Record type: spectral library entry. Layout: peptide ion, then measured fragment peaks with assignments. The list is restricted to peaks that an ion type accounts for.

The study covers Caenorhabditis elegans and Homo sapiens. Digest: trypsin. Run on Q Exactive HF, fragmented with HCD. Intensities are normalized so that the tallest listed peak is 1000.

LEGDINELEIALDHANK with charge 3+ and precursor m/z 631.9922
147.113(152) = y1
215.139(1000) = a2
228.134(142) = int(IN)
243.133(470) = b2
244.093(243) = int(NE)
261.156(135) = y2
284.088(111) = int(EGD-H2O)
286.139(91) = int(GDI)
302.098(166) = int(EGD)
332.194(110) = y3
357.176(217) = int(INE)
415.181(102) = b4
437.213(104) = int(ALDH)
469.253(347) = y4
486.218(89) = int(NELE)
584.278(255) = y5
697.364(232) = y6
750.387(95) = y7-H2O
768.402(471) = y7
881.484(330) = y8
992.511(88) = y9-H2O
1010.527(362) = y9
1123.614(227) = y10
1252.642(87) = y11
1366.699(115) = y12
Estimated confidence: 0.99

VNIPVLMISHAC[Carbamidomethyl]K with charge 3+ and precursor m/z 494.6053
110.072(764) = imm H
129.103(551) = y1-H2O
130.086(560) = y1-NH3
147.113(688) = y1
197.093(232) = b2-NH3
214.119(1000) = b2
378.179(175) = y3
602.268(239) = y5
715.352(169) = y6
846.397(206) = y7
959.484(399) = y8
Estimated confidence: 0.99

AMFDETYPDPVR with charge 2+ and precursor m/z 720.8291
102.055(169) = imm E
120.081(844) = imm F
136.076(857) = imm Y
175.090(471) = a2
175.119(442) = y1
203.085(328) = b2
213.087(114) = int(PD)
263.102(202) = int(FD)
371.240(1000) = y3
583.321(460) = y5
746.386(201) = y6
847.437(269) = y7
976.479(176) = y8
1091.502(280) = y9
1238.574(169) = y10
Estimated confidence: 0.99

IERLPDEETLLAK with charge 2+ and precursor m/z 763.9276
129.102(782) = y1-H2O
130.087(512) = y1-NH3
147.113(934) = y1
200.139(199) = y2-H2O
201.123(131) = y2-NH3
215.139(185) = a2
218.150(1000) = y2
243.134(107) = b2
331.234(460) = y3
399.235(137) = b3
491.744(170) = b8^2+
512.320(119) = b4
533.265(529) = b9-H2O^2+
542.270(392) = b9^2+
589.806(143) = b10-H2O^2+
598.816(117) = b10^2+
724.402(309) = b6
853.445(110) = b7
982.483(239) = b8
1015.536(122) = y9
1065.523(317) = b9-H2O
1083.532(580) = b9
1168.619(311) = a10
1178.600(85) = b10-H2O
1196.618(672) = b10
1281.704(272) = a11
1309.705(388) = b11
1380.736(244) = b12
Estimated confidence: 0.99

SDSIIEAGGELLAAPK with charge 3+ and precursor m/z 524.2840
129.103(808) = y1-H2O
130.086(600) = y1-NH3
147.113(1000) = y1
203.067(282) = b2
244.093(250) = int(GGE)
244.166(918) = y2
272.087(264) = b3-H2O
290.099(235) = b3
300.154(228) = int(GEL)
315.203(296) = y3
357.177(307) = int(GGEL)
385.168(283) = b4-H2O
386.240(383) = y4
499.326(370) = y5
Estimated confidence: 0.99